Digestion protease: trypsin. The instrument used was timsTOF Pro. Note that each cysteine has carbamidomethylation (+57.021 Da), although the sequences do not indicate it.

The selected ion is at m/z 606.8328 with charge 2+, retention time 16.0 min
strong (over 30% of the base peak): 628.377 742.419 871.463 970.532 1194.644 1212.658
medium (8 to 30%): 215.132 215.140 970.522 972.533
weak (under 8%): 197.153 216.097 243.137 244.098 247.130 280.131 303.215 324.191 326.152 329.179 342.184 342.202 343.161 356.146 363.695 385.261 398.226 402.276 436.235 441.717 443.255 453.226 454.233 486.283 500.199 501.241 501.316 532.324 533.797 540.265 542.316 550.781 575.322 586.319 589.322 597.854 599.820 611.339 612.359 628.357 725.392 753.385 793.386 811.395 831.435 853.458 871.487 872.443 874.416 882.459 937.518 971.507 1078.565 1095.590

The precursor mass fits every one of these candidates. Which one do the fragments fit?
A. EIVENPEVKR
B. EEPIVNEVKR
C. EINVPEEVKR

Answer: A
Per candidate, the matched b and y ions number 9 for A, 5 for B and 6 for C.

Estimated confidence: near certain
Interpreted peaks: a2 (215.140); b2 (243.137); y2 (303.215); b3-H2O (324.191); b3 (342.202); int VEN (343.161); y7 2+ (436.235); y9-NH3 2+ (533.797); y9 2+ (542.316); y5 (628.377); y6-NH3 (725.392); y6 (742.419); y7-H2O (853.458); y7 (871.463); y8 (970.532); precursor (1212.658)